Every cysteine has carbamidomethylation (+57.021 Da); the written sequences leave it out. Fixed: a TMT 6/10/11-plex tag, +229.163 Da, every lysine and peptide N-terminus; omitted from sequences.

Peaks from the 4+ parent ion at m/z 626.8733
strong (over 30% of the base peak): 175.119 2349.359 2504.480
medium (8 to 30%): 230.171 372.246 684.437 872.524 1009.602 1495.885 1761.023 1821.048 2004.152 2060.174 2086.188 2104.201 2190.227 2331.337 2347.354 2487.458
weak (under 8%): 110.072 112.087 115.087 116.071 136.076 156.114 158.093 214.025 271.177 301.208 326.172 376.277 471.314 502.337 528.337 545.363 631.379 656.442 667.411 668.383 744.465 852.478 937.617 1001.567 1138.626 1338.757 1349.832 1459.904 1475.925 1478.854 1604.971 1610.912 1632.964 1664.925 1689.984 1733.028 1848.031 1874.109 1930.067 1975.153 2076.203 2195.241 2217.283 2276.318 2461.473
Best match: AAVGRPLDKHEGALETLLR - confident
Monoisotopic mass: 2503.4640 Da; Backbone bonds with an ion: 17 of 18
Labelled peaks: 110.072 = imm. H, 112.087 = imm. R-NH3, 158.093 = y1-NH3, 175.119 = y1, 230.171 = whole tag, 271.177 = y2-NH3, 301.208 = b1, 326.172 = int(PLD), 372.246 = b2, 471.314 = b3, 502.337 = y4, 528.337 = b4, 631.379 = y5, 656.442 = a5, 667.411 = b5-NH3, 668.383 = b15^3+, 684.437 = b5, 744.465 = y6, 872.524 = y8, 1001.567 = y9, 1009.602 = b8, 1138.626 = y10, 1349.832 = b9-NH3, 1478.854 = y11-NH3, 1495.885 = y11, 1604.971 = a11, 1610.912 = y12, 1632.964 = b11, 1689.984 = b12, 1733.028 = a13, 1761.023 = b13, 1821.048 = y14, 1874.109 = b14, 2076.203 = a16, 2086.188 = b16-H2O, 2104.201 = b16, 2217.283 = b17, 2504.480 = precursor

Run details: The biological source of the sample is Homo sapiens. Sample conditions: strain: iPSC line with NKX2-1 GFP and SFTPC tdTomato reporters; material: iPSC-derived alveolar epithelial type 2 cells; genotype: doxycycline-inducible KRAS G12D in AAVS1; extract: whole proteome; tmt mix: doxycycline vs vehicle. The sample was digested using trypsin. Instrument | Q Exactive HF-X. Processing: isotope clusters collapsed and converted to charge 1; other peaks left as measured.